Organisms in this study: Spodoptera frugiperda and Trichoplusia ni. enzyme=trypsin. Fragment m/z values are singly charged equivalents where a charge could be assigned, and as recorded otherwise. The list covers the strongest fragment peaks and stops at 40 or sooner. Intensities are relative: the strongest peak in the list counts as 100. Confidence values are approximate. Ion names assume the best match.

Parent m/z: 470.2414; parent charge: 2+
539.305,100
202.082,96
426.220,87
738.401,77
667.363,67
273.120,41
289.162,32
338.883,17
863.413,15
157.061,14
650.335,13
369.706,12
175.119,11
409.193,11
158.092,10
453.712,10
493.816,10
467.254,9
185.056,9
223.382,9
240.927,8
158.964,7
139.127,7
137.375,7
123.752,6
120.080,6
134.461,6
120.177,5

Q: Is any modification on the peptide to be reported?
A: None to report.

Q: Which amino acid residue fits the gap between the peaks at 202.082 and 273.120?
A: The interval measures 71.038 and matches alanine (A), residue mass 71.037.

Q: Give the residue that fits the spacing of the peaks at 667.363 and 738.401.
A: The distance between the peaks is 71.038, which fits the residue mass of alanine (A), 71.037.

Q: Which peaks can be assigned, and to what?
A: y1-NH3 at 158.092; y1 at 175.119; b2-NH3 at 185.056; b2 at 202.082; b3 at 273.120; y2 at 289.162; y6++ at 369.706; y3-NH3 at 409.193; y3 at 426.220; y4 at 539.305; y5-NH3 at 650.335; y5 at 667.363; y6 at 738.401

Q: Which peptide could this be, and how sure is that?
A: SNAQLHNR, 99%

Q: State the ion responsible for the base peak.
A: The identity of the m/z 539.305 peak is y4: the last 4 residues (LHNR), charge 1+.

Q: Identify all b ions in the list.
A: b2 and b3.